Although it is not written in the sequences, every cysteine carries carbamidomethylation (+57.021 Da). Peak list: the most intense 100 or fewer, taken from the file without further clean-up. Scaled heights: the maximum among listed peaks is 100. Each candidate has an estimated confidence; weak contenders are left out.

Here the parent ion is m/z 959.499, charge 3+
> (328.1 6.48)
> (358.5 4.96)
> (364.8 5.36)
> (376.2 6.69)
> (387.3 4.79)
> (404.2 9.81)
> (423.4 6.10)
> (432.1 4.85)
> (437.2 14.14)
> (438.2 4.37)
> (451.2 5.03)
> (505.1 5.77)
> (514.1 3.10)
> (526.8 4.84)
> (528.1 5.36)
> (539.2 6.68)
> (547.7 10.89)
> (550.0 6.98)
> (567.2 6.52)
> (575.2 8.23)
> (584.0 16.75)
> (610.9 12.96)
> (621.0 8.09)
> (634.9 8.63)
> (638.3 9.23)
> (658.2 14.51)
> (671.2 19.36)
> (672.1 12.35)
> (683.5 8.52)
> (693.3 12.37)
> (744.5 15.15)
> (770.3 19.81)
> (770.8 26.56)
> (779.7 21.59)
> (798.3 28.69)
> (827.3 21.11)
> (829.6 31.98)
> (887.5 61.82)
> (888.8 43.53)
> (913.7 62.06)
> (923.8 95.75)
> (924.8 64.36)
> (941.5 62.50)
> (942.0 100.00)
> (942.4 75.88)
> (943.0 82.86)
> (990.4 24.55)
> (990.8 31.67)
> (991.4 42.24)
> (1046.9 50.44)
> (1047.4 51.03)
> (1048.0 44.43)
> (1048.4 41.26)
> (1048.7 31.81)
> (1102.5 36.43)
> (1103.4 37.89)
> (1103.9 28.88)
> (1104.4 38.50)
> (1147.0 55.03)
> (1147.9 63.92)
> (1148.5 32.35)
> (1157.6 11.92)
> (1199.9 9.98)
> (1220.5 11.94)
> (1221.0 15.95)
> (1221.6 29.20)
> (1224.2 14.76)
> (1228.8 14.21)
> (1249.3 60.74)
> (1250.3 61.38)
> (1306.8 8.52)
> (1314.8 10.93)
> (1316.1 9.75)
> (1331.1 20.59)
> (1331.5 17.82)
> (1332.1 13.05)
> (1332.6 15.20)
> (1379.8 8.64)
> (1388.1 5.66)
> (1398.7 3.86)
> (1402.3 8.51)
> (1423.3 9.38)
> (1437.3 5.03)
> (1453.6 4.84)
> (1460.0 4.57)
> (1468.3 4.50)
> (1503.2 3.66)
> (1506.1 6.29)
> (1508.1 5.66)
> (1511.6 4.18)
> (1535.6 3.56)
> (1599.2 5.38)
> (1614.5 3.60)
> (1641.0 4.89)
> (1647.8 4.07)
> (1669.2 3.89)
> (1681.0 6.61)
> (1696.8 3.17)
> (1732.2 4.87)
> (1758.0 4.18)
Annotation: 770.8: y14++, 514.1: y14+++, 990.8: y18++, 1047.4: y19++ +L, 1103.4: y20++ +I, 1147.0: y21++ +S, 1221.0: y22++ +F, 1249.3: y23++ +G, 1331.1: y24++ +Y, 887.5: y24+++, 437.2: b4+, 671.2: b6+ +FS, 1102.5: b20++, 827.3: y15++ or y23-H2O+++, 438.2: b4+ iso1
Interpretation: DTYGFSILDIVINNPVNLTIHFGGEK
How sure: high, 90%
Calculated mass: 2875.4756 Da
Bonds covered: 9 of 25
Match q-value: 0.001
From protein: Fatty acid synthase subunit beta (FAS1, P07149)
Residues: 1700-1725
Protein's organism: Saccharomyces cerevisiae
Observed mass: 2875.475 Da

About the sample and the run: Species: Saccharomyces cerevisiae. Conditions of this sample: material: Rad3-protein A immunoprecipitate (TFIIH) from whole-cell extract; medium: CSM minus leucine; extract: IgG pull-down, TEV elution, trypsin digest. Peptides were generated by digestion with trypsin. Mass spectrometer used: Orbitrap Eclipse. Fragment m/z values are accurate only to about 0.5.